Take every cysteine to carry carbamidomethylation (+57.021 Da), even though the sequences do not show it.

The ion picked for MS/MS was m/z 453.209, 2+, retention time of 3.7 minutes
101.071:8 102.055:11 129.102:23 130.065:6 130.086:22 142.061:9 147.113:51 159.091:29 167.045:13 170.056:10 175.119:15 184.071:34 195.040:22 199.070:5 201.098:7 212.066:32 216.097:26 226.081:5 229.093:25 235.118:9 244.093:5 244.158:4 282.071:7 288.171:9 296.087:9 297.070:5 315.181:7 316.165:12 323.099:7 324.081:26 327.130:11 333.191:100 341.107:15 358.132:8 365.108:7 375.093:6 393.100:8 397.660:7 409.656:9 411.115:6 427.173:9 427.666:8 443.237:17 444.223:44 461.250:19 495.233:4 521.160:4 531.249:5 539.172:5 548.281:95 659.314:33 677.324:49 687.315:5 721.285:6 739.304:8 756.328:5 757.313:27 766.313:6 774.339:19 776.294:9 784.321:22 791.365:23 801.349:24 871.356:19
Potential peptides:
  NNESQWK (confidence 99%)
Mods: none
Monoisotopic mass: 904.4039 Da
Backbone bonds with an ion: 6 of 6
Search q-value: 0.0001
Neutral mass: 904.403 Da
Residues whose order the peaks leave open: none
Labelled peaks: y1 +K 147.113, y2 +W 333.191, y3 +Q 461.250, y4 +S 548.281, y5 +E 677.324, y6 +N 791.365, b2 +NN 229.093, b3 +E 358.132, y1-H2O 129.102, y1-NH3 130.086, y2-H2O 315.181, y2-NH3 316.165, y3-H2O 443.237, y3-NH3 444.223, y5-H2O 659.314, y6-NH3 774.339, b2-NH3 212.066, b3-NH3 341.107, a2 201.098, internal-SQ 216.097, internal-NE-H2O 226.081, internal-NE 244.093, immonium Q 101.071, immonium E 102.055, immonium W 159.091

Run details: Digest: trypsin. The instrument used was Orbitrap Fusion Lumos.